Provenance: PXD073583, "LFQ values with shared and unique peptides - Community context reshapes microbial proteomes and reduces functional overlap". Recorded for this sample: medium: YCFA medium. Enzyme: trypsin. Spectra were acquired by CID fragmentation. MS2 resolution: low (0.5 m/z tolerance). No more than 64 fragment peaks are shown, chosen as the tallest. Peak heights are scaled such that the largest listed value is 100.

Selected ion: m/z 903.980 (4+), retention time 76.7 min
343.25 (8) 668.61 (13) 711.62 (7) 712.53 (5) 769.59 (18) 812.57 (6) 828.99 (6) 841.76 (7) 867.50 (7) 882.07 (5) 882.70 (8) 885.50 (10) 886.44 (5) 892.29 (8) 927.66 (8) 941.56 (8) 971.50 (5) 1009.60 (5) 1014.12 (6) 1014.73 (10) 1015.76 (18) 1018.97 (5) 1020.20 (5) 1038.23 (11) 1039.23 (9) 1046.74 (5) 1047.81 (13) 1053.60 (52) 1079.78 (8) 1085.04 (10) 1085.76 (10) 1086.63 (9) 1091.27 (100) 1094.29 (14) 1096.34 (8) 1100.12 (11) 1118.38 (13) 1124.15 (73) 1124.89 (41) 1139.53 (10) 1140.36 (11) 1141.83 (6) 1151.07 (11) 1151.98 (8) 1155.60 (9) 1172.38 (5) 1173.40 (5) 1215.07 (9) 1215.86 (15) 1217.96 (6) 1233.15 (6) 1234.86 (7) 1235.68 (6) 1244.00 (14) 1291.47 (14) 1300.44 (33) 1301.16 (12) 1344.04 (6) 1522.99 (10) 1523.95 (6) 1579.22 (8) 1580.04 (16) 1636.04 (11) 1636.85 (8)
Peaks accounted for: 343.25: y3; 812.57: y8; 927.66: y9; 1014.73: y10; 1096.34: y21++; 1139.53: y22++; 1217.96: y24++; 668.61: b13++; 841.76: b17++; 1094.29: b21++; 1151.07: b22++; 1215.07: b23++; 1244.00: b24++; 1300.44: b25++; 1344.04: b26++; 1522.99: b30++; 1579.22: b31++; 1636.04: b32++; 1085.04: b21-H2O++; 1141.83: b22-H2O++; 1234.86: b24-H2O++; 1291.47: b25-H2O++; 769.59: b15++ or b7
Peptide matches:
#1 NTTPVQKPVTIGVSDGSYTQIIEGISDGDAILVPK (99%)
Molecular formula: C159H262N40O55 | Monoisotopic mass: 3611.8934 Da | Bond coverage: 14 of 34 | Source protein: RND family efflux transporter, MFP subunit (SAMN02745229_03661, A0A1M6E4U2) | Protein positions: 474-508 | Organism: Butyrivibrio fibrisolvens | Precursor neutral mass: 3611.891 Da